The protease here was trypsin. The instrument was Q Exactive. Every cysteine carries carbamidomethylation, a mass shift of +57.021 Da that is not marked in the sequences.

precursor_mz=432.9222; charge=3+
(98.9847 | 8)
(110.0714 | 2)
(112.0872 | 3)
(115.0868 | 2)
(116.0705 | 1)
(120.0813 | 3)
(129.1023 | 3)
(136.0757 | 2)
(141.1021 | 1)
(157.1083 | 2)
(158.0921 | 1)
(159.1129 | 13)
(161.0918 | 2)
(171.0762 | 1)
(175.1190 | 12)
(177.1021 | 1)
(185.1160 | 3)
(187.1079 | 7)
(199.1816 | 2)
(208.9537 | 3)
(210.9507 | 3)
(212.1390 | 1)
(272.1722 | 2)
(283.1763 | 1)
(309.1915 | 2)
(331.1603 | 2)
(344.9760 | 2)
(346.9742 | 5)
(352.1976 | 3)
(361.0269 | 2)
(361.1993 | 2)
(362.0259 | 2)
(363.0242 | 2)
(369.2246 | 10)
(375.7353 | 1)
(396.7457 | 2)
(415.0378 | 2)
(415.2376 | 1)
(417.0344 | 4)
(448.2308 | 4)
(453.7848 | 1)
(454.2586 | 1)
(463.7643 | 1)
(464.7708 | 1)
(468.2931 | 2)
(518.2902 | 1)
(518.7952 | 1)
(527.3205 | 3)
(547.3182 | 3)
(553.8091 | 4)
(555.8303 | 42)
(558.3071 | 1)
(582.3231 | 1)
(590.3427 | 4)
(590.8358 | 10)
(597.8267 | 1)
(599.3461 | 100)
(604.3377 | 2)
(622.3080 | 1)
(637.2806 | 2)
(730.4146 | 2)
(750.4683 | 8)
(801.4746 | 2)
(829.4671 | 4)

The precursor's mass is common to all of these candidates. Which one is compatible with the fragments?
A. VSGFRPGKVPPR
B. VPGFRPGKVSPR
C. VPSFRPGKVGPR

VSGFRPGKVPPR, option A.

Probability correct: 0.99
Fragment matches: 175.1190 is y1+; 272.1722 is y2+; 369.2246 is y3+; 185.1160 is y3++; 468.2931 is y4+; 750.4683 is y7+; 375.7353 is y7++; 453.7848 is y8++; 527.3205 is y9++; 555.8303 is y10++; 599.3461 is y11++; 187.1079 is b2+; 829.4671 is b8+; 415.2376 is b8++; 464.7708 is b9++; 157.1083 is y1-H2O+; 158.0921 is y1-NH3+; 352.1976 is y3-NH3+; 547.3182 is y10-NH3++; 590.3427 is y11-H2O++; 590.8358 is y11-NH3++; 159.1129 is a2+; 801.4746 is a8+; 283.1763 is internal PGK; 361.1993 is internal GFR; 448.2308 is internal SGFR; 112.0872 is immonium R-NH3; 120.0813 is immonium F